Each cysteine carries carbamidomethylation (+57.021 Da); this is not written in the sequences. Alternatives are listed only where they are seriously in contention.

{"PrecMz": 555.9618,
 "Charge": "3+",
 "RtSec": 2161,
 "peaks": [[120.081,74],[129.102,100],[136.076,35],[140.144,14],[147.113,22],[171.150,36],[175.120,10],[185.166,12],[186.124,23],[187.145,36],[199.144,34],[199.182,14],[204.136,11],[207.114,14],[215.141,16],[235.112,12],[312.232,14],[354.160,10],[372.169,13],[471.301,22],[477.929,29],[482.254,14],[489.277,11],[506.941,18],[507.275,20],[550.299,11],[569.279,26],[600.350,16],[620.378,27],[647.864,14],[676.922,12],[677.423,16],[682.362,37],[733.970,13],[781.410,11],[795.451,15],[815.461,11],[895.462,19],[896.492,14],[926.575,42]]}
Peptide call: FSHIEKEILNNHGK [high, 99%]
Modified residues: none | Error: +0.1 ppm | Share of listed intensity explained: 50% | Backbone bonds with an ion: 8 of 13 | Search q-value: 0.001 | Protein's organism: Homo sapiens | Order not shown by the fragments: I4-E7, N10-H12
Identified fragments:
  147.113 y1+ +K
  204.136 y2+ +G
  569.279 y5+ +NNH
  682.362 y6+ +L
  795.451 y7+ +I
  647.864 y11++
  477.929 y12+++ +H
  506.941 y13+++ +S
  235.112 b2+ +FS
  372.169 b3+ +H
  129.102 y1-H2O+
  186.124 y2-H2O+
  354.160 b3-H2O+
  207.114 a2+
  550.299 p-NH3+++
  120.081 immonium F
  507.275 y13+++ M+1

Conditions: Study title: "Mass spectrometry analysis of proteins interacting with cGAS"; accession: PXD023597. Biological source: Homo sapiens. Sample details: strain: HEK293A; material: cell lysate immunoprecipitate; extract: S-protein agarose pull-down, SDS-PAGE gel slices, trypsin digest. Proteolysis: trypsin. MS instrument: LTQ Orbitrap Elite | fragmentation: HCD.